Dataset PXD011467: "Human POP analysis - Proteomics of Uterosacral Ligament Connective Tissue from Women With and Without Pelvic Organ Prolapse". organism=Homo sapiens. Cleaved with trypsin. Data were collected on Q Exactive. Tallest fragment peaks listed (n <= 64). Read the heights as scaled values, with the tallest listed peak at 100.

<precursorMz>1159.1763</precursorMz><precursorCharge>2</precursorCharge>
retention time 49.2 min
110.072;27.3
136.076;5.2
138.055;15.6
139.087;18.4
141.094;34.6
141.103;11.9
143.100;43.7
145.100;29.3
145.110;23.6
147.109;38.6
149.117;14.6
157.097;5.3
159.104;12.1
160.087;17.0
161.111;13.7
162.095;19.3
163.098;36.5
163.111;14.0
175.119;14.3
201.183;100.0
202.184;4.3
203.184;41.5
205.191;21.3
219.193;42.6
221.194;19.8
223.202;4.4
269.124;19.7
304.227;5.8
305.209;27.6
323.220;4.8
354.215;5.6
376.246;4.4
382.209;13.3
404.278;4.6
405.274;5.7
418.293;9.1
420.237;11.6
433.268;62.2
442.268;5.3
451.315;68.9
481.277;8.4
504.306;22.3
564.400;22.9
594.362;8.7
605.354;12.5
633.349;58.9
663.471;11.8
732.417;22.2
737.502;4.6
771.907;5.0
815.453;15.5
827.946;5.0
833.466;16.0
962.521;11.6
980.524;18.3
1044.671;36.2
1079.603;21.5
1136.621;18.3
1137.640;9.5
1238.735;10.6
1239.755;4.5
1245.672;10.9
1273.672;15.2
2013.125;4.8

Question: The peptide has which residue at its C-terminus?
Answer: Lysine, symbol K.

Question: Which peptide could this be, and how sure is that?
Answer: (itraq8)-QAEVTFVGHPGNLVIK(itraq8) (confidence 99%)

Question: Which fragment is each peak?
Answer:
imm. H: 110.072
PGN internal: 269.124
whole tag: 305.209
PGNL internal: 382.209
a1: 405.274
b1: 433.268
y1: 451.315
PGNLV internal: 481.277
b2: 504.306
y2: 564.400
PGNLVI internal: 594.362
a3: 605.354
b3: 633.349
y3: 663.471
b4: 732.417
b5-H2O: 815.453
b13(2+): 827.946
b5: 833.466
b6-H2O: 962.521
b6: 980.524
y7: 1044.671
b7: 1079.603
b8: 1136.621
y9: 1238.735
b9: 1273.672

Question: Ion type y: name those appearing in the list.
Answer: y1, y2, y3, y7 and y9.

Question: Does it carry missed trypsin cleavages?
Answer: Zero.